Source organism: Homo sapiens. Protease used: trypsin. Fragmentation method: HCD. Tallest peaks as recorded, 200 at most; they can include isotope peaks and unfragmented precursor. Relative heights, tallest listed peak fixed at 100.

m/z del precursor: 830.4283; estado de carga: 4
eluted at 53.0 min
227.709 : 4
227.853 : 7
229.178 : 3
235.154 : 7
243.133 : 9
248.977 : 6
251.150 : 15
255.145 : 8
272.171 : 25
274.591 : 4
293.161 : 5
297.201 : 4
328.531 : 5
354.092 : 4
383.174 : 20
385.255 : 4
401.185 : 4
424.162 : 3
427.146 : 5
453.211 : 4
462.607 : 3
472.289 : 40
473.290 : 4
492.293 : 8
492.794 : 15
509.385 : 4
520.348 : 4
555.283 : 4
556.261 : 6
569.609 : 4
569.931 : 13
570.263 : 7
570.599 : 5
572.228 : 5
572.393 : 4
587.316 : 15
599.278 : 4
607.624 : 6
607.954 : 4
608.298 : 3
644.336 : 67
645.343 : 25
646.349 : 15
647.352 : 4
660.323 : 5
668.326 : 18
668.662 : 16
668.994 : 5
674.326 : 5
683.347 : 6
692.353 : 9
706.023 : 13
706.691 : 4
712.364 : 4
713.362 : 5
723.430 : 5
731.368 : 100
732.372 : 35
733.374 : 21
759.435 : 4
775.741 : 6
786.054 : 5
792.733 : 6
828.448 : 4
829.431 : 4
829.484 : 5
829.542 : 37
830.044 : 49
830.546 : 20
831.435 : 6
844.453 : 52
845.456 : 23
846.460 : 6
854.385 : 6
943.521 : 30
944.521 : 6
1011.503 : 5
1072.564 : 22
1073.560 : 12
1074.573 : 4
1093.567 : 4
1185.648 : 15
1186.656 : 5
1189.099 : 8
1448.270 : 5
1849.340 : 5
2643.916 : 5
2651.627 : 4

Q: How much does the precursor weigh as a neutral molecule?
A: 3317.684 Da, the result of (m/z minus 1.00728) times 4.

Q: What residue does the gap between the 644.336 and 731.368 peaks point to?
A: Gap: 87.032 | Match: serine (S) | Residue mass: 87.032

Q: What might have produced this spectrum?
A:
#1 (ac)-HISDLYEDLRDGHNLISLLEVLSGDSLPR (99%)

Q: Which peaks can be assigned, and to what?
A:
internal-LE 243.133
y(2)-NH3 255.145
y(2) 272.171
b(2) 293.161
y(3) 385.255
y(4) 472.289
y(4) isotope 473.290
b(14)(3+) 569.931
b(14)(3+) isotope 570.263
b(14)(3+) 2nd isotope 570.599
y(5) 587.316
b(15)(3+) 607.624
b(15)(3+) isotope 607.954
b(5) 608.298
y(6) 644.336
y(6) isotope 645.343
y(6) 2nd isotope 646.349
y(6) 3rd isotope 647.352
b(17)(3+) 674.326
y(7)-H2O 713.362
y(7) 731.368
y(7) isotope 732.372
y(7) 2nd isotope 733.374
b(20)(3+) 792.733
y(8) 844.453
y(8) isotope 845.456
y(8) 2nd isotope 846.460
b(14)(2+) 854.385
y(9) 943.521
y(9) isotope 944.521
y(10) 1072.564
y(10) isotope 1073.560
y(10) 2nd isotope 1074.573
y(11) 1185.648
y(11) isotope 1186.656

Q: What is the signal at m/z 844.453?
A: The peak at m/z 844.453 is the ion y(8), which here means the last 8 residues (LSGDSLPR), charge 1+.

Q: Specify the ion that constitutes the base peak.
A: It is y(7) at m/z 731.368: the last 7 residues (SGDSLPR), charge 1+.

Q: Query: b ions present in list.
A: b2, b5, b14, b15, b17 and b20.